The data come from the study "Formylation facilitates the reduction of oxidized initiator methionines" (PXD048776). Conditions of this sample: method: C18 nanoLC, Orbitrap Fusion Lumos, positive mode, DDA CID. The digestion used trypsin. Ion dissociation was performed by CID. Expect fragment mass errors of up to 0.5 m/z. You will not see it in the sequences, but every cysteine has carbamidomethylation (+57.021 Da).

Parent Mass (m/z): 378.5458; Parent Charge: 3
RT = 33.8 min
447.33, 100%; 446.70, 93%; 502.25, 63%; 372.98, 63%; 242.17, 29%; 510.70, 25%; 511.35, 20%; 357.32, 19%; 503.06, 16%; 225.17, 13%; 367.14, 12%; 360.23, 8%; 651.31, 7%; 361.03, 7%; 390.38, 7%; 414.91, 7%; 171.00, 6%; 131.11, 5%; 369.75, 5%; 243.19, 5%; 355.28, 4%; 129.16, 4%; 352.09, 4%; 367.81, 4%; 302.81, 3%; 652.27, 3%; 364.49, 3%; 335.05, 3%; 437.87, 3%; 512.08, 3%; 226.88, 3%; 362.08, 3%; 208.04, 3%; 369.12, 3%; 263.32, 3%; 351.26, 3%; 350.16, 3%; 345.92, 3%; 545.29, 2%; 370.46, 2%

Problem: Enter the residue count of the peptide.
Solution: Residue count: 9.

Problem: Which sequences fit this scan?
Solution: LQLKDEM[Oxidation]LK
Probability correct: 99%
Not ruled out: n/a

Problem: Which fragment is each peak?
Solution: 129.16 y1-H2O+, 225.17 b2-NH3+, 242.17 b2+ or b4++, 355.28 b3+, 372.98 parent-H2O+++, 446.70 y7++, 510.70 y8++, 651.31 y5+, 652.27 y5+ iso1

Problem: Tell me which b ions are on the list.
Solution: b3.

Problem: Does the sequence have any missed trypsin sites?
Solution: Yes, 1: after K4.

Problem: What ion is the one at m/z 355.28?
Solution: m/z 355.28 is labelled b3+, which refers to the first 3 residues (LQL), charge 1+.

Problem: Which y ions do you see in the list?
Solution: y5, y7 and y8.